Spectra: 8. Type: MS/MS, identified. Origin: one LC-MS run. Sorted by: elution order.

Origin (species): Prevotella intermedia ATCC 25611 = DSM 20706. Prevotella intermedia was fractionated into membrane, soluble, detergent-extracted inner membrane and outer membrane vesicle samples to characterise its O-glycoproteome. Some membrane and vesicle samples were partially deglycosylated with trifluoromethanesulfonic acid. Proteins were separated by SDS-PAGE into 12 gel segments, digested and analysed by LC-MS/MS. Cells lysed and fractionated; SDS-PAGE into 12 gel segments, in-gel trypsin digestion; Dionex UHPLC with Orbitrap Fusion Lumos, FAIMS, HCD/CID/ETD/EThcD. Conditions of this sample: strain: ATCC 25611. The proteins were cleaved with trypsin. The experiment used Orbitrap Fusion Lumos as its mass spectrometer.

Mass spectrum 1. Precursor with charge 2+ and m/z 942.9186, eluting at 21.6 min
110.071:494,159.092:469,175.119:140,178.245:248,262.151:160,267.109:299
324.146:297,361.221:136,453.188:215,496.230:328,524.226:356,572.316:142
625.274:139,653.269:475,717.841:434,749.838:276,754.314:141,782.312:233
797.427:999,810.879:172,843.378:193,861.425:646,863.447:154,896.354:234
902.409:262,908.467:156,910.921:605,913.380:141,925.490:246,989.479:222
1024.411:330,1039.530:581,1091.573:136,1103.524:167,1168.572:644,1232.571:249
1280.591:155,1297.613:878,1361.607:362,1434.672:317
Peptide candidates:
1) AEWHEENQPQQM[+15.9949]VSR	99%
Elemental formula: C78H117N25O28S; Explained intensity: 87%; Bonds covered: 9 of 14; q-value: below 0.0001; Measured neutral mass: 1883.823 Da
Ion assignments: {"110.071": "imm. H", "159.092": "imm. W", "175.119": "y_1", "262.151": "y_2", "267.109": "internal HE", "324.146": "internal WH", "361.221": "y_3", "453.188": "internal EWH", "496.230": "a_4", "524.226": "b_4", "572.316": "y_5-CH4SO", "625.274": "a_5", "653.269": "b_5", "717.841": "y_12-CH4SO++", "749.838": "y_12++", "754.314": "a_6", "782.312": "b_6", "797.427": "y_7-CH4SO", "861.425": "y_7", "896.354": "b_7", "910.921": "p-CH4SO++", "925.490": "y_8-CH4SO", "989.479": "y_8", "1024.411": "b_8", "1039.530": "y_9-CH4SO", "1103.524": "y_9", "1168.572": "y_10-CH4SO", "1232.571": "y_10", "1297.613": "y_11-CH4SO", "1361.607": "y_11", "1434.672": "y_12-CH4SO"}

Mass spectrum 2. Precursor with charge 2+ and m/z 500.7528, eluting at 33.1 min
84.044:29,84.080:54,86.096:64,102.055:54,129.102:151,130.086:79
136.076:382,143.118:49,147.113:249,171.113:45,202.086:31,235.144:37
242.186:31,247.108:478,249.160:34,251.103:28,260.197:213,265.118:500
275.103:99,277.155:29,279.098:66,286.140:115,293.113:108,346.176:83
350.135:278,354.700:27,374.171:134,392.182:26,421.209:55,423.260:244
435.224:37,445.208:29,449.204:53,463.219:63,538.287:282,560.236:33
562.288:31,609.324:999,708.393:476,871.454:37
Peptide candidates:
1) EYVADYLK	99%
Elemental formula: C47H69N9O15; Explained intensity: 88%; Bonds covered: 7 of 7; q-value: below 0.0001; Measured neutral mass: 999.491 Da
Ion assignments: {"84.044": "imm. E-H2O", "84.080": "imm. K-NH3", "86.096": "imm. L/I", "102.055": "a_1", "129.102": "y_1-H2O", "130.086": "y_1-NH3", "136.076": "imm. Y", "143.118": "internal VA-CO", "147.113": "y_1", "171.113": "internal VA", "242.186": "y_2-H2O", "249.160": "internal YL-CO", "251.103": "internal DY-CO", "260.197": "y_2", "265.118": "a_2", "275.103": "b_2-H2O", "277.155": "internal YL", "279.098": "internal DY", "286.140": "internal VAD", "293.113": "b_2", "350.135": "internal ADY", "354.700": "y_6++", "374.171": "b_3-H2O", "392.182": "b_3", "423.260": "y_3", "435.224": "a_4", "445.208": "b_4-H2O", "449.204": "internal YVAD", "463.219": "b_4", "538.287": "y_4", "560.236": "b_5-H2O", "609.324": "y_5", "708.393": "y_6", "871.454": "y_7"}

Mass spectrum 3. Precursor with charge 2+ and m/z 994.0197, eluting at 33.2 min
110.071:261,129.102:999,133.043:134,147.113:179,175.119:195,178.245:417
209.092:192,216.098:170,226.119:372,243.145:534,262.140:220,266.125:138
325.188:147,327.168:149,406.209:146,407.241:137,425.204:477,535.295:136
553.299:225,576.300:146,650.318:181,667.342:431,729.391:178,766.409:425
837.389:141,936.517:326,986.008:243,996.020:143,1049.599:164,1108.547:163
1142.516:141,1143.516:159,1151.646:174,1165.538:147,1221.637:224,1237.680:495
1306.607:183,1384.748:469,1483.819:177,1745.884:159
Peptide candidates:
1) KNTC[+57.0215]VFSTLGIVNKYDK	99%
Elemental formula: C88H143N23O27S; Explained intensity: 67%; Bonds covered: 14 of 16; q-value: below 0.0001; Measured neutral mass: 1986.025 Da
Ion assignments: {"129.102": "y_1-H2O", "133.043": "imm. C(cam)", "147.113": "y_1", "216.098": "internal NT", "226.119": "b_2-NH3", "243.145": "b_2", "262.140": "y_2", "327.168": "b_3-NH3", "406.209": "internal NKY", "425.204": "y_3", "553.299": "y_4", "650.318": "y_5-NH3", "667.342": "y_5", "766.409": "y_6", "837.389": "b_7", "936.517": "y_8", "1049.599": "y_9", "1108.547": "b_10", "1221.637": "b_11", "1237.680": "y_11", "1384.748": "y_12", "1483.819": "y_13"}

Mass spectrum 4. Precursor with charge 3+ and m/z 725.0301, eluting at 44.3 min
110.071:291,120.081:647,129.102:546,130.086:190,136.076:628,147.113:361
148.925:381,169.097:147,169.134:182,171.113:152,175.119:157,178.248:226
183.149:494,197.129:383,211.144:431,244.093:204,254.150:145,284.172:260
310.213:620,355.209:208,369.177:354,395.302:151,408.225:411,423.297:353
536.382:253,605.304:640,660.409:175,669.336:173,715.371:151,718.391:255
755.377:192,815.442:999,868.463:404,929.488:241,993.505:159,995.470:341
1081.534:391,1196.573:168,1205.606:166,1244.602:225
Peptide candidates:
1) IPVILC[+57.0215]GDFNDNPISYAHK	98%
Elemental formula: C98H149N25O29S; Explained intensity: 73%; Bonds covered: 12 of 18; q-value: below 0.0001; Measured neutral mass: 2172.068 Da
Ion assignments: {"110.071": "imm. H", "120.081": "imm. F", "129.102": "y_1-H2O", "130.086": "y_1-NH3", "136.076": "imm. Y", "147.113": "y_1", "169.134": "internal PV-CO", "183.149": "a_2", "197.129": "internal PV", "211.144": "b_2", "284.172": "y_2", "310.213": "b_3", "355.209": "y_3", "395.302": "a_4", "408.225": "y_7++", "423.297": "b_4", "536.382": "b_5", "605.304": "y_5", "669.336": "internal PISYAH", "718.391": "y_6", "815.442": "y_7", "868.463": "b_8", "929.488": "y_8", "1244.602": "b_11"}

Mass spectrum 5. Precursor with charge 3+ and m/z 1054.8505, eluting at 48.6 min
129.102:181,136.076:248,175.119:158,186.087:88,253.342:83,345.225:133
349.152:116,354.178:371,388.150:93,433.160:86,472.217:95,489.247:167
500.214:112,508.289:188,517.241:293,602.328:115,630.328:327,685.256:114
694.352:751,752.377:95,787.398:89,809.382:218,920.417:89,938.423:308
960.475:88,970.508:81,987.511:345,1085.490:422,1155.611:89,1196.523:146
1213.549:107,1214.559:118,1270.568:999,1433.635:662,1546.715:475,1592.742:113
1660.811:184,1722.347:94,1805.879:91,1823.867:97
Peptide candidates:
1) GTKNGNTITVPAGQYILYGQFEDGEYGIR picked at isotope +1	90%
Elemental formula: C141H213N37O46; Explained intensity: 72%; Bonds covered: 11 of 28; Measured neutral mass: 3161.530 Da (M+1 peak)
Ion assignments: {"136.076": "imm. Y", "175.119": "y_1", "186.087": "internal GQ", "345.225": "y_3", "349.152": "internal GQY", "354.178": "internal PAGQ", "508.289": "y_4", "517.241": "internal PAGQY", "630.328": "internal PAGQYI", "694.352": "y_6", "809.382": "y_7", "920.417": "y_8-H2O", "938.423": "y_8", "1085.490": "y_9", "1196.523": "y_10-NH3", "1213.549": "y_10", "1214.559": "y_10 iso1", "1270.568": "y_11", "1433.635": "y_12", "1546.715": "y_13"}

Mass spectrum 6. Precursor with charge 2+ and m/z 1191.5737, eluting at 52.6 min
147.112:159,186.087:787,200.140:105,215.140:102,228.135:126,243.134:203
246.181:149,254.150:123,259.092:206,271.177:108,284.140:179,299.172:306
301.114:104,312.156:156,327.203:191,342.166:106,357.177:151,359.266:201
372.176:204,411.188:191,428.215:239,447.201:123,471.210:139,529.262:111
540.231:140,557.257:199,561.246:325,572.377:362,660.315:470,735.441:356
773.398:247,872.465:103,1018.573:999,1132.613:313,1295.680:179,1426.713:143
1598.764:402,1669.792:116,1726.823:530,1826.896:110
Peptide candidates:
1) ANIEEVGAGDMYNPWYNVLVK	99%
Elemental formula: C108H160N26O33S; Explained intensity: 92%; Bonds covered: 16 of 20; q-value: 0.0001; Measured neutral mass: 2381.133 Da
Ion assignments: {"147.112": "y_1", "186.087": "b_2", "200.140": "internal NI-CO", "215.140": "internal IE-CO", "228.135": "internal NI", "243.134": "internal IE", "246.181": "y_2", "259.092": "internal EE", "271.177": "a_3", "284.140": "internal PW", "299.172": "b_3", "301.114": "internal GAGD", "327.203": "internal NVL", "357.177": "internal NIE", "359.266": "y_3", "372.176": "internal IEE", "411.188": "b_4-NH3", "428.215": "b_4", "447.201": "internal PWY", "529.262": "a_5", "540.231": "b_5-NH3", "557.257": "b_5", "561.246": "internal YNPW", "572.377": "y_5", "660.315": "internal PWYNV", "735.441": "y_6", "773.398": "internal PWYNVL", "1018.573": "y_8", "1132.613": "y_9", "1295.680": "y_10", "1426.713": "y_11", "1598.764": "y_13", "1669.792": "y_14", "1726.823": "y_15"}

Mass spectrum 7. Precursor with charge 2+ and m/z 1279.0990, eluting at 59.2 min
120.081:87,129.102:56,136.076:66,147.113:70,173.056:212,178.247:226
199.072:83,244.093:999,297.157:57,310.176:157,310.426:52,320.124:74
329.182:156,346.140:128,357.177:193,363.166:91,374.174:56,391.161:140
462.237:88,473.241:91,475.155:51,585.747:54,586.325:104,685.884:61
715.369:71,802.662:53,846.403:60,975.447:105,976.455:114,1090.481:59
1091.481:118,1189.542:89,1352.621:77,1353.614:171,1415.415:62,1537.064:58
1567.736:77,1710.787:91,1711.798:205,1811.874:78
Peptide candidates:
1) DGAVFNGAVGSTLYVDEM[+15.9949]ELYYK	90%
Elemental formula: C115H169N25O39S; Explained intensity: 44%; Bonds covered: 8 of 22; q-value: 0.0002; Measured neutral mass: 2556.183 Da
Ion assignments: {"120.081": "imm. F", "129.102": "y_1-H2O", "136.076": "imm. Y", "147.113": "y_1", "173.056": "b_2", "244.093": "b_3", "310.176": "y_2", "473.241": "y_3", "586.325": "y_4", "715.369": "y_5", "975.447": "b_11", "976.455": "b_11 iso1"}

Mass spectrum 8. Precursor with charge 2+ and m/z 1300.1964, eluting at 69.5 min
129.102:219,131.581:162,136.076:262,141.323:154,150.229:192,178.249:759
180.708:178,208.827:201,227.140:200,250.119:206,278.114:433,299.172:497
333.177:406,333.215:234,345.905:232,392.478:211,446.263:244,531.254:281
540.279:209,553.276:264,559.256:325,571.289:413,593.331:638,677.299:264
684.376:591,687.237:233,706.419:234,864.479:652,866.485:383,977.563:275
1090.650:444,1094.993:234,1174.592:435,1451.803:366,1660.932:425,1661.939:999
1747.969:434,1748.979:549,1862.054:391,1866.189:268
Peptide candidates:
1) IANYNYLSPIC[+57.0215]TVIISAIFLGEK	90%
Elemental formula: C121H191N27O34S; Explained intensity: 47%; Bonds covered: 10 of 22; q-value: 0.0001; Measured neutral mass: 2598.378 Da
Ion assignments: {"129.102": "y_1-H2O", "136.076": "imm. Y", "299.172": "b_3", "333.177": "y_3", "446.263": "y_4", "559.256": "b_5-NH3", "571.289": "internal PIC[+57.0215]TV", "593.331": "y_5", "684.376": "internal PIC[+57.0215]TVI", "706.419": "y_6", "864.479": "y_8", "977.563": "y_9", "1090.650": "y_10", "1660.932": "y_15", "1747.969": "y_16", "1748.979": "y_16 iso1"}